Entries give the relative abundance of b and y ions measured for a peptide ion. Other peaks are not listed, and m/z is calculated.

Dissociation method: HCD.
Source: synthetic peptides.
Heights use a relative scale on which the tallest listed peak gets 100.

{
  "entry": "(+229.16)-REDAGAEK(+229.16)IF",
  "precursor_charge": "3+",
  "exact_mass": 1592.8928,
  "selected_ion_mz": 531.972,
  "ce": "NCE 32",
  "moz": [166.0863,193.6393,258.1606,279.1703,315.6741,351.1926,379.7034,386.2713,415.2219,479.7432,630.3409,658.3721,714.9142,758.3994,765.4708,829.4365,836.5079,893.5294,958.4791,964.5665,1079.5934],
  "abundance": [7,2,3,4,100,4,6,1,6,20,4,25,6,2,8,2,3,6,4,29,1],
  "assignment": ["y1","b1++","b2++","y2","b3++","b4++","b5++","b1","b6++","b7++","b3","b8++","b9++","b5","y4","b6","y5","y6","b7","y7","y8"]
}

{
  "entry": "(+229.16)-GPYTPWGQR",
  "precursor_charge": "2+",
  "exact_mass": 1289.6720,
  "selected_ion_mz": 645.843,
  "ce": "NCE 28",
  "moz": [175.1190,287.1917,360.1990,547.3077,643.3311,648.3555,744.3787,931.4875,988.5090,1004.4948,1116.5675],
  "abundance": [57,61,5,24,46,100,6,31,14,35,18],
  "assignment": ["y1","b1","y3","b3","y5","b4","y6","b6","b7","y8","b8"]
}

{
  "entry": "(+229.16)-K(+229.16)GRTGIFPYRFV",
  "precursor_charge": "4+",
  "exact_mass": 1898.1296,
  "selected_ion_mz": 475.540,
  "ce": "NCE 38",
  "moz": [118.0863,265.1547,267.5217,320.2115,341.1896,357.9062,406.9290,439.2799,479.8135,493.6343,536.3556,584.3191,609.8898,681.3719,739.9478,828.4403],
  "abundance": [7,9,10,20,22,13,50,21,14,14,23,31,34,100,7,22],
  "assignment": ["y1","y2","b3+++","b5+++","y5++","b6+++","b7+++","b8+++","b5++","b9+++","b6++","y4","b7++","y5","b9++","y6"]
}

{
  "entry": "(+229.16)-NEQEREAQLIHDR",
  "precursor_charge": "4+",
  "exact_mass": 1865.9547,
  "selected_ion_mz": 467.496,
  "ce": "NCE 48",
  "moz": [175.1190,214.1060,290.1459,344.2131,427.2048,443.7326,473.2557,508.2539,540.2889,543.7725,601.3143,607.8018,653.3729,730.3569,1015.5006,1086.5377],
  "abundance": [100,23,32,20,45,26,16,26,12,18,13,18,3,8,1,2],
  "assignment": ["y1","y3++","y2","b1","y3","b5++","b2","b6++","y4","b7++","b3","b8++","y5","b4","b6","b7"]
}

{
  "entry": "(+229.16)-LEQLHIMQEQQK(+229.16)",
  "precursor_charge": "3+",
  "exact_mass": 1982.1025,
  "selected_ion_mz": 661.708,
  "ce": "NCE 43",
  "moz": [343.2543,376.2757,425.7528,472.2969,482.2949,504.3343,600.3555,632.3929,713.4395,761.4355,850.4984,889.4941,963.5825,1020.5345],
  "abundance": [11,31,42,27,7,15,91,11,100,12,14,8,2,12],
  "assignment": ["b1","y1","b5++","b2","b6++","y2","b3","y3","b4","y4","b5","y5","b6","y6"]
}

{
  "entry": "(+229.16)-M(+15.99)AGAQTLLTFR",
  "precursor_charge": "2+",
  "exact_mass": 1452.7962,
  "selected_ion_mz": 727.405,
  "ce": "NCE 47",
  "moz": [175.1190,322.1874,377.2056,423.2350,448.2427,475.2769,505.2642,536.3191,576.3013,649.4032,704.3599,750.4509,805.4075,878.5094,949.5466,1006.5680,1031.5757,1077.6051,1132.6234],
  "abundance": [100,29,9,13,3,1,6,7,8,12,5,4,3,3,4,8,2,14,2],
  "assignment": ["y1","y2","b1","y3","b2","y8++","b3","y4","b4","y5","b5","y6","b6","y7","y8","y9","b8","y10","b9"]
}

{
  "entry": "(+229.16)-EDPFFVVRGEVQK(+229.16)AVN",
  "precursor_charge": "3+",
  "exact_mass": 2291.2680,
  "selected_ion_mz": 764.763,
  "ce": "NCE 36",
  "moz": [133.0608,359.2128,474.2397,571.2925,610.3373,660.4242,703.3693,718.3609,788.4828,865.4293,887.5512,910.0250,964.4977,1073.6152],
  "abundance": [2,14,100,2,4,2,4,10,4,8,2,20,4,2],
  "assignment": ["y1","b1","b2","b3","b8++","y4","b10++","b4","y5","b5","y6","y14++","b6","y8"]
}

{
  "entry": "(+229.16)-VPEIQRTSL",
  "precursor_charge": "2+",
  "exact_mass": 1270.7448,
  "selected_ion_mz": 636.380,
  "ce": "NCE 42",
  "moz": [132.1019,219.1339,320.1816,329.2386,426.2914,476.2827,476.7925,555.3340,570.8323,604.3413,668.4180,717.4254,796.4766,846.4680,943.5208],
  "abundance": [5,9,2,100,2,7,9,55,3,14,19,20,6,6,69],
  "assignment": ["y1","y2","y3","b1","b2","y4","b6++","b3","b8++","y5","b4","y6","b5","y7","y8"]
}

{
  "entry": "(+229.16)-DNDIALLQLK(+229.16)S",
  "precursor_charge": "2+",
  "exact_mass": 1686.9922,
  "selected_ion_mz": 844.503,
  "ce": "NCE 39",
  "moz": [345.1971,459.2401,463.3078,574.2670,576.3918,687.3511,704.4504,758.3882,791.9821,817.5345,871.4723,930.6185,984.5563,1001.6556,1112.6149,1114.7397,1225.6990,1229.7666,1343.8096],
  "abundance": [22,8,25,100,17,26,14,49,7,12,36,7,17,8,11,6,4,1,1],
  "assignment": ["b1","b2","y2","b3","y3","b4","y4","b5","b10++","y5","b6","y6","b7","y7","b8","y8","b9","y9","y10"]
}

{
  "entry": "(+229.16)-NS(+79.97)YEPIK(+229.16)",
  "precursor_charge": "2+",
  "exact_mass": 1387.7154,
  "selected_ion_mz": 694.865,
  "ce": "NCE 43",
  "moz": [344.2131,376.2757,489.3598,586.4125,715.4551,878.5185],
  "abundance": [60,94,11,100,8,5],
  "assignment": ["b1","y1","y2","y3","y4","y5"]
}

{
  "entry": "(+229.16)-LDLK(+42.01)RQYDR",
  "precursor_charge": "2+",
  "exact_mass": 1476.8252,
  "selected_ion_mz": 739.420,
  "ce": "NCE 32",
  "moz": [175.1190,290.1459,343.2543,449.2896,453.2092,458.2812,510.7829,568.2964,571.3653,581.2678,594.8505,652.3640,741.4708,897.5719,1020.5585,1303.7208],
  "abundance": [100,2,12,5,3,42,36,3,5,5,3,66,10,3,5,40],
  "assignment": ["y1","y2","b1","b5++","y3","b2","y7++","y8++","b3","y4","b7++","b8++","b4","b5","y7","b8"]
}